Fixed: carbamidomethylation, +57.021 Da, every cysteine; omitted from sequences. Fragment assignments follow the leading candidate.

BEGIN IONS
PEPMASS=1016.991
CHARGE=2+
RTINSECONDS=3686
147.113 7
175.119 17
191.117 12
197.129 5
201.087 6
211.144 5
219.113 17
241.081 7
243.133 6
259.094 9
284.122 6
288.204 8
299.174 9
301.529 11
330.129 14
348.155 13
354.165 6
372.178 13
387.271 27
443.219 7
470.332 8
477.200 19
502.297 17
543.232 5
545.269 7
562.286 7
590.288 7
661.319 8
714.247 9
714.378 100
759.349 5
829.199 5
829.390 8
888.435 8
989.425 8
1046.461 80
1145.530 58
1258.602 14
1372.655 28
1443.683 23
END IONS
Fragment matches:
ion	m/z
y1	175.119
y2	288.204
y3	387.271
y4	502.297
y6	714.378
y7	829.390
y8	989.425
y9	1046.461
y10	1145.530
y11	1258.602
y12	1372.655
y13	1443.683
b2	219.113
b3	348.155
b4	477.200
b5	590.288
b6	661.319
b8	888.435
a2	191.117
a5	562.286
int AE	201.087
int EE-H2O	241.081
int EL	243.133
int EE	259.094
int LAN	299.174
int AEE	330.129
int EEL-H2O	354.165
int EEL	372.178
Call: FAEELANLVGCDPDDVLR
Estimated confidence: confident
Other contenders: nothing close
Modified residues: only the fixed ones
Elemental formula: C87H137N23O31S
Monoisotopic mass: 2031.9572 Da
Explained intensity: 87%
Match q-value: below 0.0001
Protein's organism: Streptomyces peucetius

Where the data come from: Organism of origin: Streptomyces peucetius subsp. caesius. Digestion was done with trypsin. Peptides were fragmented with HCD and the spectra were recorded on Q Exactive HF.